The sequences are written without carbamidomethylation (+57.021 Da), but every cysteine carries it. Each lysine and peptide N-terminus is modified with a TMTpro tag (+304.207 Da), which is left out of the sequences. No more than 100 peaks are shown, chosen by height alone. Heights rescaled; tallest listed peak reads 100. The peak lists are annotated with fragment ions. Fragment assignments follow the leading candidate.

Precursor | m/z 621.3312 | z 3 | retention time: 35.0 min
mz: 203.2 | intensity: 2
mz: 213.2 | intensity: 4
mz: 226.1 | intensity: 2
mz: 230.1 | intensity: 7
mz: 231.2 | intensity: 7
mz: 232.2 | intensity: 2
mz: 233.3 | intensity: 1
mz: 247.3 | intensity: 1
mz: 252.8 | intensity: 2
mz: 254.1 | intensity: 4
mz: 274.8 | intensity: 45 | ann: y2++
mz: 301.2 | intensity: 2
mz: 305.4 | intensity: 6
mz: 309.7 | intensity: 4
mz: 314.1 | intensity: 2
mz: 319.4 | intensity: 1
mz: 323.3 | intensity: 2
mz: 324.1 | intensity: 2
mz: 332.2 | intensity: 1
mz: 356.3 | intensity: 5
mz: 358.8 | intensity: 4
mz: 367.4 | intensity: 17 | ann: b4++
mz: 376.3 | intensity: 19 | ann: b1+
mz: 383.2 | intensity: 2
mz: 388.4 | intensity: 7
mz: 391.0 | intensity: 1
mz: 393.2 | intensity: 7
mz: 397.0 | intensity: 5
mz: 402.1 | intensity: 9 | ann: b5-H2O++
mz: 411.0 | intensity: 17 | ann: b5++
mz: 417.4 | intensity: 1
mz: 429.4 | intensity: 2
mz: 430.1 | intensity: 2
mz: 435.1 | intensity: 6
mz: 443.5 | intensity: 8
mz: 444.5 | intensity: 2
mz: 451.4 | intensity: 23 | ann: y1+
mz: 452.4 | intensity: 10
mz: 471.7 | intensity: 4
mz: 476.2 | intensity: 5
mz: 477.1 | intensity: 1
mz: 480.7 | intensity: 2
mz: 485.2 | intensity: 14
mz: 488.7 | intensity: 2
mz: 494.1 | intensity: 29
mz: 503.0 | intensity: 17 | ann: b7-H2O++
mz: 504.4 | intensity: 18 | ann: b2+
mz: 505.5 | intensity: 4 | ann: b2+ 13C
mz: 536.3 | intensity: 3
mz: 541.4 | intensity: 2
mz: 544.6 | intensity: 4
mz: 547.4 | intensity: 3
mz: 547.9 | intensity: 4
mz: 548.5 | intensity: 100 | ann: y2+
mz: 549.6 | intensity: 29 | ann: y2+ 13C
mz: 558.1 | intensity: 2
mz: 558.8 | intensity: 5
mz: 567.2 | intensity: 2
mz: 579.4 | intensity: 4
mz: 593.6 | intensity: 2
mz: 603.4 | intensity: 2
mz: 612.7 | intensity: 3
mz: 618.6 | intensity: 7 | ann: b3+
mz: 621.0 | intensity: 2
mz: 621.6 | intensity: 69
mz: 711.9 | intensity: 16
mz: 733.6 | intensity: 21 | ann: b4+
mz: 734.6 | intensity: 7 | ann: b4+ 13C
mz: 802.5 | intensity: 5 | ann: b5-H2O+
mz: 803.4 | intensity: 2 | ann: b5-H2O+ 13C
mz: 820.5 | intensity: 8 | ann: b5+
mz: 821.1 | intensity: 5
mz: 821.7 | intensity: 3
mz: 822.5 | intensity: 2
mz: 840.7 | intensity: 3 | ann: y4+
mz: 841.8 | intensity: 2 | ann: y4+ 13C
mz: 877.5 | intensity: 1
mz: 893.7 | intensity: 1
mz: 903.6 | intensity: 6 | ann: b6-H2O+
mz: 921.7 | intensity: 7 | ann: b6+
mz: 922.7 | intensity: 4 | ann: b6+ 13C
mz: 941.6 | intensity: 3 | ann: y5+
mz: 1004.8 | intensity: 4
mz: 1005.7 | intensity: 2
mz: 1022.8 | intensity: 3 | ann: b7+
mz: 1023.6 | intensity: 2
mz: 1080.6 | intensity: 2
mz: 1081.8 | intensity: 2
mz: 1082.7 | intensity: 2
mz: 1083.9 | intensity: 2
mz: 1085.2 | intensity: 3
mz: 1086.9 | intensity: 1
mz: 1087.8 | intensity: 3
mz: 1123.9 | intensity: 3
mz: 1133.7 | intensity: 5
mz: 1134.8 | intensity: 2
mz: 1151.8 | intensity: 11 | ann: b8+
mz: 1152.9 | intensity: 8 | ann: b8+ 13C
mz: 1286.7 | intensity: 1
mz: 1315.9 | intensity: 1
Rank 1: AQNDSTTEYPK
Estimated probability: 99%
Also possible: none close
PTMs: only the fixed ones
Chemical formula: C68[13C]14H130N16[15N]4O28
Precursor error: +0.2 ppm
Explained intensity: 53%
Bonds covered: 10 of 10
Source protein: UDP-N-acetylglucosamine transferase subunit ALG14 (Alg14, Q9D081)
Location: 90-100
Measured neutral mass: 1860.972 Da
Order taken from the database: none

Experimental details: The sample derives from Mus musculus. The sample: material: cerebellum; tmt mix: wild type and Fmr1 knockout. Cleavage enzyme: trypsin. Fragment spectra were generated by HCD and measured on Orbitrap Eclipse. The fragment scans are low resolution (about ±0.5 m/z).